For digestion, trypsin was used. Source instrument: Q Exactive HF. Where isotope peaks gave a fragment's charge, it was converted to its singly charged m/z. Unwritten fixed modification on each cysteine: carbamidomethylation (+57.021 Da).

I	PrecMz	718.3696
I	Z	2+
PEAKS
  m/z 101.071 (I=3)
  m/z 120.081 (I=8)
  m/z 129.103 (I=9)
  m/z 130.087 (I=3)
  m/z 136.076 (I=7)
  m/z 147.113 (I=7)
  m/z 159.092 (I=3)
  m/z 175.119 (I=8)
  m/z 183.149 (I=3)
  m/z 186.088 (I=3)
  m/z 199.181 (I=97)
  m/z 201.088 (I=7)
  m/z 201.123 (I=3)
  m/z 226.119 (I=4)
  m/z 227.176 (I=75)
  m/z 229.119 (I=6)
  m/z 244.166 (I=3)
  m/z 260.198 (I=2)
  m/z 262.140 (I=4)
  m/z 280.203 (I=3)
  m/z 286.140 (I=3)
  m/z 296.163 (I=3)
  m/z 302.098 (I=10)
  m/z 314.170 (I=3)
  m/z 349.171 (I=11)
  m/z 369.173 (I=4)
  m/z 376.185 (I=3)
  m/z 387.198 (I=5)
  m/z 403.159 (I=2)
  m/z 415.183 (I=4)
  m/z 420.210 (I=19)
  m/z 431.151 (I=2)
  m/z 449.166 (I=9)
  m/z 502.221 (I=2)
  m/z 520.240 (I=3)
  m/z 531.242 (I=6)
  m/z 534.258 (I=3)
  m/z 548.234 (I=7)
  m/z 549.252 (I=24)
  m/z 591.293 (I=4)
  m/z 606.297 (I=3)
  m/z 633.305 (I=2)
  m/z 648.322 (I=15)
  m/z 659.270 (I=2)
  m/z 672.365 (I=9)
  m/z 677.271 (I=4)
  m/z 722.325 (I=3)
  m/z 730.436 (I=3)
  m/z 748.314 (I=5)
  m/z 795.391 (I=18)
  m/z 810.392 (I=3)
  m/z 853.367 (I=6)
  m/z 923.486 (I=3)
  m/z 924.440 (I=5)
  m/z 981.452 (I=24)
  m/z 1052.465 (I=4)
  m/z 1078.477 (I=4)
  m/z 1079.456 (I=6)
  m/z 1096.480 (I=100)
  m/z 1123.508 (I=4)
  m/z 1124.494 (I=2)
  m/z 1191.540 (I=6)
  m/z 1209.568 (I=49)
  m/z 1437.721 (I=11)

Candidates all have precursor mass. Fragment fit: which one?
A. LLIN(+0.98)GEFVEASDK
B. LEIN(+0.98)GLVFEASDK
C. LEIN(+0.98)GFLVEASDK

A.

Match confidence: 0.99
Fragment assignments: 120.08: F immonium, 129.10: y1-H2O, 130.09: y1-NH3, 147.11: y1, 199.18: a2, 201.09: int EA, 201.12: int IN(+0.98)-CO, 227.18: b2, 229.12: int IN(+0.98), 262.14: y2, 286.14: int IN(+0.98)G, 302.10: int N(+0.98)GE, 349.17: y3, 376.19: int EFV, 415.18: int IN(+0.98)GE, 420.21: y4, 449.17: int N(+0.98)GEF, 531.24: y5-H2O, 549.25: y5, 648.32: y6, 795.39: y7, 924.44: y8, 981.45: y9, 1078.48: y10-H2O, 1079.46: y10-NH3, 1096.48: y10, 1209.57: y11